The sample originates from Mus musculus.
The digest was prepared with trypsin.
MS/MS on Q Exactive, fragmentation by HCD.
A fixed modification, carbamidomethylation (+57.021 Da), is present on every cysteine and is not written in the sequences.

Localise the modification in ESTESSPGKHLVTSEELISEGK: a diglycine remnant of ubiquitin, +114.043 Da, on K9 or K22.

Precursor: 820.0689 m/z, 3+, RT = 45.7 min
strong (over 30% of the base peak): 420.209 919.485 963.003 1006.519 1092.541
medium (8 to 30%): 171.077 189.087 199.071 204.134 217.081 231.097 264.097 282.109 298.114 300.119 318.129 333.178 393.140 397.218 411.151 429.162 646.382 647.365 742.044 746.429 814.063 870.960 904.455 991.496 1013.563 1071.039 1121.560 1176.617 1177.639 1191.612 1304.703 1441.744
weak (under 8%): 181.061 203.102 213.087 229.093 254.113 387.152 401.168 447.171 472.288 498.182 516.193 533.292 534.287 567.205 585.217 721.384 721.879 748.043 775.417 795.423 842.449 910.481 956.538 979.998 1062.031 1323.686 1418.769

K9 is the site: ESTESSPGK[GG]HLVTSEELISEGK. Placement on K9 fits y4 at 420.209, y10 at 1092.541 and y11 at 1191.612; placement on K22 does not.

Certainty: 99%
Fragment assignments: 189.087 -> a2 | 199.071 -> b2-H2O | 203.102 -> TE-CO internal | 204.134 -> y2 | 213.087 -> TE-H2O internal | 217.081 -> b2 | 231.097 -> TE internal | 300.119 -> b3-H2O | 318.129 -> b3 | 333.178 -> y3 | 397.218 -> PGK[GG] internal | 401.168 -> ESSP internal | 420.209 -> y4 | 429.162 -> b4-H2O | 447.171 -> b4 | 516.193 -> b5-H2O | 533.292 -> y5 | 646.382 -> y6 | 647.365 -> PGK[GG]HL internal | 721.384 -> y13²⁺ | 721.879 -> y13²⁺+i | 746.429 -> PGK[GG]HLV internal | 748.043 -> y20³⁺ | 775.417 -> y7 | 814.063 -> parent-H2O³⁺ | 842.449 -> y14²⁺ | 870.960 -> y15²⁺ | 904.455 -> y8 | 910.481 -> y16-H2O²⁺ | 919.485 -> y16²⁺ | 963.003 -> y17²⁺ | 991.496 -> y9 | 1006.519 -> y18²⁺ | 1062.031 -> y19-H2O²⁺ | 1071.039 -> y19²⁺ | 1092.541 -> y10 | 1121.560 -> y20²⁺ | 1191.612 -> y11 | 1304.703 -> y12 | 1441.744 -> y13